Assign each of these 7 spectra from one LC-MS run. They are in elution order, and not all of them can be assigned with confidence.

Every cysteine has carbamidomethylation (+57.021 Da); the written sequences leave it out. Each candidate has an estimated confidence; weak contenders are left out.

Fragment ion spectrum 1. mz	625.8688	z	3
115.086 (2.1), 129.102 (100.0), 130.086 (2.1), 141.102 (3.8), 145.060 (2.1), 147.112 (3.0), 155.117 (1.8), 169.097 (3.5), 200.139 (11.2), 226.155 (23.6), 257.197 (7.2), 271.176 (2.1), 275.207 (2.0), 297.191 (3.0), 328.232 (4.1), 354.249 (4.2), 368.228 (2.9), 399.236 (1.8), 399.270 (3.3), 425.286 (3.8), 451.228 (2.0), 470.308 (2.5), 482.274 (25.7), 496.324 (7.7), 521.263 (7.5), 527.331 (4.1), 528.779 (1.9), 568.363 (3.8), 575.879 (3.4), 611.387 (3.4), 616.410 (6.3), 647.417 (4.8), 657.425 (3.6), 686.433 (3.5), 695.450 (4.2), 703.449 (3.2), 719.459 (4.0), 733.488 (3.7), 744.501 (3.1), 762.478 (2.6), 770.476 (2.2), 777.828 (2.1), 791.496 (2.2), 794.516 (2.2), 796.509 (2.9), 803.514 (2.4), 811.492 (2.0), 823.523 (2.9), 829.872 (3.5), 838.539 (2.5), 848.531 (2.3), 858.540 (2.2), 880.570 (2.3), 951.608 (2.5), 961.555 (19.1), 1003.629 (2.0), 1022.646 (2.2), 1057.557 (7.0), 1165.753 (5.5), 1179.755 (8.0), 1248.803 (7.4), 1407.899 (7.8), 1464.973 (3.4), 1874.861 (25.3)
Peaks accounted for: -
Leading candidate: no confident match
Neutral mass: 1874.585 Da

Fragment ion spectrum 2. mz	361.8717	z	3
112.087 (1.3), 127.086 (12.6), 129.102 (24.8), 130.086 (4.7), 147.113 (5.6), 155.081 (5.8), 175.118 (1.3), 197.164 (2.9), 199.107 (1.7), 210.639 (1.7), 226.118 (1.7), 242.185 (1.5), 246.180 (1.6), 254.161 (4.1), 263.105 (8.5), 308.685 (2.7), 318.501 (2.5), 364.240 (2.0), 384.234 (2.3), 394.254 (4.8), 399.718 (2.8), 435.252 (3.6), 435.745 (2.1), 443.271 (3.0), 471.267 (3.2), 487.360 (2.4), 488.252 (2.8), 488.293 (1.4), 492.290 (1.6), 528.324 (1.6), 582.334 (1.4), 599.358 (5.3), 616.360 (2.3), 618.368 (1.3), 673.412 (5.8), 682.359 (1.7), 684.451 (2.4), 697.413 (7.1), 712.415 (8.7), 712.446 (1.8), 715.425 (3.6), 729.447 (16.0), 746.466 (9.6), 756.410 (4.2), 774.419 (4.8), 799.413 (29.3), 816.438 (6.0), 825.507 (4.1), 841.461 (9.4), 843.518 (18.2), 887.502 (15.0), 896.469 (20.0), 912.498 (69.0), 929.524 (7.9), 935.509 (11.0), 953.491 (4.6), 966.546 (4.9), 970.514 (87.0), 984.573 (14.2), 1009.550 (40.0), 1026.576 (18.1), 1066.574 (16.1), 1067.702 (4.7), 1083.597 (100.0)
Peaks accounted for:
175.118	y1
616.360	y4
308.685	y4^2+
816.438	y6
929.524	y7
1026.576	y8
155.081	b2
799.413	y6-17
399.718	y6-18^2+
912.498	y7-17
1009.550	y8-17
127.086	a2
1083.597	p
112.087	Imm-R-17
Leading candidate: GPLEARERR (90%)
Monoisotopic mass: 1082.5945 Da
Organism: Homo sapiens
Neutral mass: 1082.593 Da
Order not shown by the fragments: E4-A5, R6-R8

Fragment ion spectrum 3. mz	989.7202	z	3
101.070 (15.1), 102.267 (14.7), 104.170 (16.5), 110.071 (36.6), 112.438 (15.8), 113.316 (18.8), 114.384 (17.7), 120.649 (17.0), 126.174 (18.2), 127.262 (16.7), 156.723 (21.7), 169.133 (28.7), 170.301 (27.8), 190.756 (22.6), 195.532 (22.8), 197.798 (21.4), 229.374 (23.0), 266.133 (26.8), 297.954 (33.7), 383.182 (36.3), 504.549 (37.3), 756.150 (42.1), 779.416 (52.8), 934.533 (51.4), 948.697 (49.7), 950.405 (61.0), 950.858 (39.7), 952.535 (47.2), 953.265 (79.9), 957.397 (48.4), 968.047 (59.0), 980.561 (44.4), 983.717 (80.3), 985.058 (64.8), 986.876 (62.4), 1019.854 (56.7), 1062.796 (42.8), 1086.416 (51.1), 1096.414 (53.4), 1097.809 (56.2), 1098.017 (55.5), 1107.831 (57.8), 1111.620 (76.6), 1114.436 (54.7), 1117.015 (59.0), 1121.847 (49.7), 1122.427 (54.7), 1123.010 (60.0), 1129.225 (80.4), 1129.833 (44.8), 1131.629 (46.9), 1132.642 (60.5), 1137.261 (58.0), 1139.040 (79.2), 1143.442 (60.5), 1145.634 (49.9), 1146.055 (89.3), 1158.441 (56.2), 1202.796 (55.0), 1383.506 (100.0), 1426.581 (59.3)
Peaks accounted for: -
Leading candidate: unknown
Neutral mass: 2966.139 Da

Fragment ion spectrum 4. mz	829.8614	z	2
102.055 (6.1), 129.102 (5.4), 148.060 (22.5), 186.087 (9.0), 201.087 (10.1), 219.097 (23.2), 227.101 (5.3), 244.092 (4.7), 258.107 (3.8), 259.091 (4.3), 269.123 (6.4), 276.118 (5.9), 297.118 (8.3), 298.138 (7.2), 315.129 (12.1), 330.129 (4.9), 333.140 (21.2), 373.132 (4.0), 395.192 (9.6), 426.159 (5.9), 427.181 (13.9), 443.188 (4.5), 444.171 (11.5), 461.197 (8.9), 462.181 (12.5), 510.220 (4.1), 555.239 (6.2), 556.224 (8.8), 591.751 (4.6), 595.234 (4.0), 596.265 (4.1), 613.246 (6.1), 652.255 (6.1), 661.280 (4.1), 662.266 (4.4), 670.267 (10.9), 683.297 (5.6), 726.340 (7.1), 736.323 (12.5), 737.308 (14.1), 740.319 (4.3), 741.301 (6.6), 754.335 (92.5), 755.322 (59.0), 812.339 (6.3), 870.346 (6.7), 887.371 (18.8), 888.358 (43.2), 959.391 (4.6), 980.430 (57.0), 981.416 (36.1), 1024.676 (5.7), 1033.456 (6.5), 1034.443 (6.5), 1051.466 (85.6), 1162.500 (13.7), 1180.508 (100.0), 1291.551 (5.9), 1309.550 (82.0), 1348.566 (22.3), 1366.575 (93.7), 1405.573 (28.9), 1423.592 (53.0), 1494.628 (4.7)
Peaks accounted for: -
Leading candidate: no reliable match
Neutral mass: 1657.708 Da

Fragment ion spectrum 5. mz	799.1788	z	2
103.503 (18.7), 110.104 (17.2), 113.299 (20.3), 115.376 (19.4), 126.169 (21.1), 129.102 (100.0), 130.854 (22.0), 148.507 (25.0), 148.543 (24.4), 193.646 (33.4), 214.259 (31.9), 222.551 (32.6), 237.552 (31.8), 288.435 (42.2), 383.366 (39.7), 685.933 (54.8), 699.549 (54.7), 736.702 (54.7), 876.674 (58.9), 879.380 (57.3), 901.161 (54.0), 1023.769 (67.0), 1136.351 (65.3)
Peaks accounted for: -
Leading candidate: no reliable match
Neutral mass: 1596.343 Da

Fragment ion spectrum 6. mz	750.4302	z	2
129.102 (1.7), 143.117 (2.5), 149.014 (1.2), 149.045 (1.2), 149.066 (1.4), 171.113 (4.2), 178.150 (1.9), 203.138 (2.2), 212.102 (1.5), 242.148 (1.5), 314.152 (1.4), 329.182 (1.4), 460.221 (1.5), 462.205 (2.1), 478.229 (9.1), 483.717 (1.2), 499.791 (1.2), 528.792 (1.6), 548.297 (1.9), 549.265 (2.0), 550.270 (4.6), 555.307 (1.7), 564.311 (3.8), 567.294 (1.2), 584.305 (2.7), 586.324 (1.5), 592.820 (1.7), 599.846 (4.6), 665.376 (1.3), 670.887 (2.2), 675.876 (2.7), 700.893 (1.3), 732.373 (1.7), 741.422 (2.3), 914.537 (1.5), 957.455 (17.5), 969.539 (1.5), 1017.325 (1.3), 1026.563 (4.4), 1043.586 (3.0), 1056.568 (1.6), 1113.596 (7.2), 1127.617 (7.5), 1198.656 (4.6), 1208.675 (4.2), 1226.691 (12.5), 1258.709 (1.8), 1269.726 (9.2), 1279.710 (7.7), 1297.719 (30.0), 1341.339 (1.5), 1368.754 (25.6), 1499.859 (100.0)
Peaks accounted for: -
Leading candidate: unknown
Neutral mass: 1498.846 Da

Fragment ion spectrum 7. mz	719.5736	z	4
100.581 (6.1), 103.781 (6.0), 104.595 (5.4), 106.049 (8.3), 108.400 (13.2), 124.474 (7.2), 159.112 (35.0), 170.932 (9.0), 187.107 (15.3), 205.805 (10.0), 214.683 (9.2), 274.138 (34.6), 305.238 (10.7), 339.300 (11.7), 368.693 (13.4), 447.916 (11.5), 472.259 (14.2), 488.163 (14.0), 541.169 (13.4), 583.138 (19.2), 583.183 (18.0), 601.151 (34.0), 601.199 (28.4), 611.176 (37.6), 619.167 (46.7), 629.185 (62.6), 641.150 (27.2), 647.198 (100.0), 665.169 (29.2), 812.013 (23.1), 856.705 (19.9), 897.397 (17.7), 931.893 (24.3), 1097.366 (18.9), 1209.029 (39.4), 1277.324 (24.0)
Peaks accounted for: -
Leading candidate: none found
Neutral mass: 2874.265 Da

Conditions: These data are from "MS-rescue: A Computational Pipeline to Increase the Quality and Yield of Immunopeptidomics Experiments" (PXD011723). This sample is of Homo sapiens origin. The sample: strain: Jurkat; material: cells; health: T-cell acute lymphoblastic leukemia; treatment: lysis with sodium deoxycholate; dose: 0.25% (w/v); extract: HLA class I immunoprecipitation (W6/32); fraction: pooled even fractions. Undigested sample; no protease applied. What were the spectra measured on? Orbitrap Fusion Lumos.